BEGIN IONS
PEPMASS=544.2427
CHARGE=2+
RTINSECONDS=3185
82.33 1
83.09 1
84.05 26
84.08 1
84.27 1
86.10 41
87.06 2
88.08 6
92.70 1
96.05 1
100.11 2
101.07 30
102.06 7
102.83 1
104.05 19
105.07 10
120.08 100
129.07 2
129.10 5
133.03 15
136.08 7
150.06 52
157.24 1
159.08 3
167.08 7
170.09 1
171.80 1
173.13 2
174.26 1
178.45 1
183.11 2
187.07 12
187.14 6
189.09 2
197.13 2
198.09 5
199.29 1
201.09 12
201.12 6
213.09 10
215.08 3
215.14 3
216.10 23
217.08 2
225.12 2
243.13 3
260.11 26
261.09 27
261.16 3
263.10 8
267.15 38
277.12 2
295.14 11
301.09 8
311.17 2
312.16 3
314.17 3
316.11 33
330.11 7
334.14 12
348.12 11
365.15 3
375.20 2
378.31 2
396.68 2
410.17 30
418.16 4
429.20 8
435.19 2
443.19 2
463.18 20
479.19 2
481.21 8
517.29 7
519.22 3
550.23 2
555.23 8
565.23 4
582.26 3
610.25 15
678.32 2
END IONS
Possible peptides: {"FFDAELSQM": "98%"}
Calculated monoisotopic mass: 1086.4692 Da; Precursor mass error: +1.5 ppm; Explained intensity: 79%; Protein: Keratin, type II cytoskeletal 5 (KRT5, P13647); Protein positions: 306-314; Species: Homo sapiens; Order not fixed by the main ion series: S7-Q8
Fragment assignments: 84.05 imm. E-H2O, 86.10 imm. L/I, 101.07 imm. Q, 102.06 imm. E, 104.05 imm. M, 120.08 imm. F, 150.06 y1, 159.08 internal DA-CO, 173.13 internal LS-CO, 183.11 internal LS-H2O, 187.07 internal DA, 198.09 internal SQ-H2O, 201.09 internal AE, 201.12 internal LS, 215.14 internal EL-CO, 216.10 internal SQ, 225.12 internal EL-H2O, 243.13 internal EL, 260.11 y2-H2O, 261.09 y2-NH3, 263.10 internal FD, 267.15 a2, 295.14 b2, 314.17 internal AEL, 316.11 internal DAE, 334.14 internal FDA, 348.12 y3-NH3, 365.15 y3, 410.17 b3, 429.20 internal DAEL, 463.18 internal FDAE, 481.21 b4, 582.26 a5, 610.25 b5, 678.32 y6

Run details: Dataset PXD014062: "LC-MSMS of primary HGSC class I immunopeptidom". Sample species: Homo sapiens. Conditions of this sample: material: ovarian tumor tissue; clinical group: high-grade serous ovarian carcinoma; extract: MHC class I immunoprecipitated peptides (W6/32). The peptides under study were measured in the absence of a protease digestion step. Mass spectrometer: Q Exactive HF.